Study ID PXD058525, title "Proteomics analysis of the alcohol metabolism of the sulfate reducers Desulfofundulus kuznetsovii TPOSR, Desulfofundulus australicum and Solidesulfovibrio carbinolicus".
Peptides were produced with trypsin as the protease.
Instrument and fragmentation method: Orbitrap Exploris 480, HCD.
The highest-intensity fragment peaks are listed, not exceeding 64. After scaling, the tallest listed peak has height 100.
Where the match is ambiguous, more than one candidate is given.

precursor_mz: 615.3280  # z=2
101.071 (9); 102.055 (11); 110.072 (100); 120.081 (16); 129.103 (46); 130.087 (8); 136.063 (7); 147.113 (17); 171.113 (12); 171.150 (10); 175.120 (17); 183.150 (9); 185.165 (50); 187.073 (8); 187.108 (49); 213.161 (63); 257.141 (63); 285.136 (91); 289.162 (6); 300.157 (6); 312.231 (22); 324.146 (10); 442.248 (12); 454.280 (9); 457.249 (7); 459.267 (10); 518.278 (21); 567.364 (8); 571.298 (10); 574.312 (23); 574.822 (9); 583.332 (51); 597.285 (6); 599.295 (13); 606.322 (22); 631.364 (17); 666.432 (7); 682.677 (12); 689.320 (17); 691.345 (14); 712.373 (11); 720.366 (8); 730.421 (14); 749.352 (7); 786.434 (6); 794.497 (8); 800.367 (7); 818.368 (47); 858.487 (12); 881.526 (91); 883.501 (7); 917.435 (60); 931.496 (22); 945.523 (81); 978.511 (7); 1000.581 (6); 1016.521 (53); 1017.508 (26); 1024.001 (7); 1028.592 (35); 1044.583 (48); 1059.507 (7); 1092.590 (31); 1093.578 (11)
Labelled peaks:
101.07: imm Q
110.07: imm H
120.08: imm F
175.12: y1
257.14: a2
285.14: b2
454.28: y4-CH4SO
457.25: internal-VLPM[+15.9949]
518.28: y4
567.36: y5-CH4SO
571.30: a5
583.33: p-CH4SO 2+
599.30: b5
606.32: p-H2O 2+
631.36: y5
666.43: y6-CH4SO
712.37: b6
730.42: y6
858.49: y7
881.53: y8-CH4SO
945.52: y8
1028.59: y9-CH4SO
1092.59: y9
Assignment: HFSQVLPM[+15.9949]VR (99%)
Modified residues: oxidation on M8
Elemental formula: C55H88N16O14S
Mass error: +2.3 ppm
Intensity explained: 49%
Residues whose order the peaks leave open: P7-V9